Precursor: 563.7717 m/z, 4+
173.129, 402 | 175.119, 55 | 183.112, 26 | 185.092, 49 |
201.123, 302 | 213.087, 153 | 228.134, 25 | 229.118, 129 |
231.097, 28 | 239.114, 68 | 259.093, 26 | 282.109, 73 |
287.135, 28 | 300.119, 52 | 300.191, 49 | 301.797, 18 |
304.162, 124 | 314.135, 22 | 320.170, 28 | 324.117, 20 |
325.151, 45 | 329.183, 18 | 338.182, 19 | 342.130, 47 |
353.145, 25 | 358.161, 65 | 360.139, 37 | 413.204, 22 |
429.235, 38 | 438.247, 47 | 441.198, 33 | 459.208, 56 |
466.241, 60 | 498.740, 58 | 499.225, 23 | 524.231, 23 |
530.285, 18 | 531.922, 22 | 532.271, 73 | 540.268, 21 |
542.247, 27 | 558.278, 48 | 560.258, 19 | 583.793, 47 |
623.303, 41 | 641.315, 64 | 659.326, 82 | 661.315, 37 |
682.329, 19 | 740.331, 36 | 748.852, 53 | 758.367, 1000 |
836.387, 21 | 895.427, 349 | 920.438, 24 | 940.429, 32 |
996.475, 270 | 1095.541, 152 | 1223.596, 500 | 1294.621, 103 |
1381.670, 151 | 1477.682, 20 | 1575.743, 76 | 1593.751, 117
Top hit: TVVEETPDSAGAVTHPEVEER, firm
Modifications: none | Mass error: -1.2 ppm | Bonds covered: 17 of 20 | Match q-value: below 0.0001 | Protein's organism: Sordaria macrospora | Measured neutral mass: 2251.058 Da
Assignments:
173.129 → a2
175.119 → y1
183.112 → b2-H2O
185.092 → internal PD-CO
201.123 → b2
213.087 → internal PD
228.134 → internal GAV
229.118 → internal VE
231.097 → internal ET
239.114 → internal TH
259.093 → internal EE
282.109 → internal PDS-H2O
287.135 → y2-NH3
300.119 → internal PDS
300.191 → b3
304.162 → y2
314.135 → internal TPD
320.170 → internal VTH-H2O
329.183 → internal GAVT
338.182 → internal VTH
342.130 → internal EET-H2O
358.161 → internal VEE
360.139 → internal EET
429.235 → b4
459.208 → internal VEET
498.740 → y8^2
530.285 → a5
531.922 → y15^3
532.271 → y4
540.268 → b5-H2O
558.278 → b5
583.793 → y10^2
641.315 → b6-H2O
659.326 → b6
661.315 → y5
682.329 → y13-H2O^2
748.852 → y14^2
758.367 → y6
895.427 → y7
940.429 → b9-H2O
996.475 → y8
1095.541 → y9
1223.596 → y11
1381.670 → y13
1575.743 → y15-H2O
1593.751 → y15

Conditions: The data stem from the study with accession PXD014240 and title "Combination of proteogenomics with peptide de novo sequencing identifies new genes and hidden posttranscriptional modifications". Source organism: Sordaria macrospora. The protease used was trypsin.